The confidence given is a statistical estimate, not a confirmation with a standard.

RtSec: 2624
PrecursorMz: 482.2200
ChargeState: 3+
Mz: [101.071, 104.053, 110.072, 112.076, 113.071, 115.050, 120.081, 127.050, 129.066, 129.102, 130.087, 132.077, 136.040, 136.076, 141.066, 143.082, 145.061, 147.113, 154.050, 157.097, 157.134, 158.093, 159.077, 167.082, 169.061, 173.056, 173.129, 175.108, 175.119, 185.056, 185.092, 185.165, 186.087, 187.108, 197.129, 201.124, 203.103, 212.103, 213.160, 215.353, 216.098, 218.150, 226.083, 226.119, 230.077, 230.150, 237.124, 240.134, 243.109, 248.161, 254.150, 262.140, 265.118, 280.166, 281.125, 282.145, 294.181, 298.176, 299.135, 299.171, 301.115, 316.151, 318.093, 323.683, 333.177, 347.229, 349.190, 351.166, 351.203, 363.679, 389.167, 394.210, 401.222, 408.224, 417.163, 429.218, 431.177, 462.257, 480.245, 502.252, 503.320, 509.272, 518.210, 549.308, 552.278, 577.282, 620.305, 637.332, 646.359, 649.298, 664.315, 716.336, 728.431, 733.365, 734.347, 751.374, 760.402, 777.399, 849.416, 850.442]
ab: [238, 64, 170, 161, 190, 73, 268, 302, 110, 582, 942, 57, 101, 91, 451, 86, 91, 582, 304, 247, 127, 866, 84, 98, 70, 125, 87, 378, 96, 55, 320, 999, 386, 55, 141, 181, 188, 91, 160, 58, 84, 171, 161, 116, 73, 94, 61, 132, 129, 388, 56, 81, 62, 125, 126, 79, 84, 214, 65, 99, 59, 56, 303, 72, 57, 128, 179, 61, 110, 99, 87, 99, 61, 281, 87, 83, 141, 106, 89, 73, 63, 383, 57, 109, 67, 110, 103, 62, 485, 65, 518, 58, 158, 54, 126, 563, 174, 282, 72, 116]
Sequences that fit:
1. GDQIDNANHFADK - good
PTMs: none | Molecular formula: C60H89N19O23 | Monoisotopic mass: 1443.6379 Da | Bonds covered: 6 of 12 | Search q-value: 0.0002 | Species: Staphylococcus aureus | Observed mass: 1443.638 Da
Ions assigned: 147.113 (y1), 262.140 (y2), 333.177 (y3), 480.245 (y4), 173.056 (b2), 301.115 (b3), 129.102 (y1-H2O), 130.087 (y1-NH3), 316.151 (y3-NH3), 145.061 (a2), 101.071 (imm. Q), 110.072 (imm. H), 120.081 (imm. F)
Another precursor seems to contribute: NALSDDVTK/2 at m/z 481.74, with 186.087 (b2), 248.161 (y2), 299.171 (b3), 347.229 (y3), 462.257 (y4), 577.282 (y5), 664.315 (y6), 777.399 (y7)

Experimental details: Sample source (organism): Staphylococcus aureus. Recorded for this sample: strain: SA191REV (sequence type 239); material: cells; medium: LB. Digestion of the proteins employed trypsin. Mass spectrometer used: Q Exactive HF.